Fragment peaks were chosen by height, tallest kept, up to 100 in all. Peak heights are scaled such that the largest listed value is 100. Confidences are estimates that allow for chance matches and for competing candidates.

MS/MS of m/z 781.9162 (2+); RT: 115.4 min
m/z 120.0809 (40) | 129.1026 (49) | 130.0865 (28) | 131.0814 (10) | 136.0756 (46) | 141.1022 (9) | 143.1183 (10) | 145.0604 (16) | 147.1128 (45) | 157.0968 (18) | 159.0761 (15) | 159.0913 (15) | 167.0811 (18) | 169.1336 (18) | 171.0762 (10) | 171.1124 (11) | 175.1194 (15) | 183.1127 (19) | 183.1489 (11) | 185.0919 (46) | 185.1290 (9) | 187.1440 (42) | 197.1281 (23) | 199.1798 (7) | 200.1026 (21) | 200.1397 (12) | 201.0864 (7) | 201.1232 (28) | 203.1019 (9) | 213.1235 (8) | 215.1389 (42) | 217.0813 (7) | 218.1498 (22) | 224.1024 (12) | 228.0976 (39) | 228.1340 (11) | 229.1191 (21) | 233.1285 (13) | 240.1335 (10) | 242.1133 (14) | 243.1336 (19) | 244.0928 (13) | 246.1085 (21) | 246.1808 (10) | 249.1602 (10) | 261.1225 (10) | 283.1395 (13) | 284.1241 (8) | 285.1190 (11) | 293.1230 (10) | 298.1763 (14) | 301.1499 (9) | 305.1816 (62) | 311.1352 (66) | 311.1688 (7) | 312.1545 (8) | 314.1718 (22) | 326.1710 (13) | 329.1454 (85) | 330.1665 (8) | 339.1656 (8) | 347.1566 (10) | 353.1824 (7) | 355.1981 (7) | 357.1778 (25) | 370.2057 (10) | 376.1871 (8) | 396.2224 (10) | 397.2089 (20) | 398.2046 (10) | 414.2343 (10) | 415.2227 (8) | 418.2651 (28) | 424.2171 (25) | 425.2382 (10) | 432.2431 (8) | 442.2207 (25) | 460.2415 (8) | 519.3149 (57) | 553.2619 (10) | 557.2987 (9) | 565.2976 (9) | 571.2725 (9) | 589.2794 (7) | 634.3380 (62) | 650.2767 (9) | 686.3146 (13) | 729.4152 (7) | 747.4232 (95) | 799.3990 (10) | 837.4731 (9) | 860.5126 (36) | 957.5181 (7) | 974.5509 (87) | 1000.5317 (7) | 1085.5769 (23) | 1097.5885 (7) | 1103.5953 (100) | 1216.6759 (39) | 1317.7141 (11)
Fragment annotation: y10 (1103.5953), y7 (747.4232), y9 (974.5509), b4-H2O (329.1454), y6 (634.3380), y3 (305.1816), y5 (519.3149), y1-H2O (129.1026), int TT-H2O (185.0919), y1 (147.1128), int TL-CO (187.1440), int TL (215.1389), y11 (1216.6759), b3-H2O (228.0976), y8 (860.5126), y1-NH3 (130.0865), y2-NH3 (201.1232), y4 (418.2651), int LEN (357.1778), y10-H2O (1085.5769), int TL-H2O (197.1281), y2 (218.1498), int LD (229.1191), b3 (246.1085), int LE (243.1336), b2 (145.0604), int GT (159.0761), int EN (244.0928), y2-H2O (200.1397), int NI (228.1340), y12 (1317.7141), b4 (347.1566), int GT-CO (131.0814), b6-H2O (571.2725), int TT (203.1019), int LEN-H2O (339.1656), int LDT (330.1665), int LDT-H2O (312.1545), a5 (432.2431), b5 (460.2415), y9-NH3 (957.5181), y7-H2O (729.4152), int DT (217.0813), b6 (589.2794)
Best match: SGTTLENILDTLSAK
Assignment confidence: near certain
Not ruled out: -
Mods: none
Chemical formula: C66H115N17O26
Error: -1.3 ppm
Share of listed intensity explained: 63%
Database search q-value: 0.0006
Observed mass: 1561.818 Da
Order not fixed by the main ion series: S1-G2

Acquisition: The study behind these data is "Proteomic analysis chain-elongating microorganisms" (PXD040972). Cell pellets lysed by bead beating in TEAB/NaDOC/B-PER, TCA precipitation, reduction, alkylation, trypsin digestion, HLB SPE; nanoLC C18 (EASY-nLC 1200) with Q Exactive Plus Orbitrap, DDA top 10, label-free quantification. Sample conditions: organism: Clostridium kluyveri-dominated enrichment culture; material: cell pellet; medium: mineral medium. Proteins were cut into peptides with trypsin. These are HCD spectra.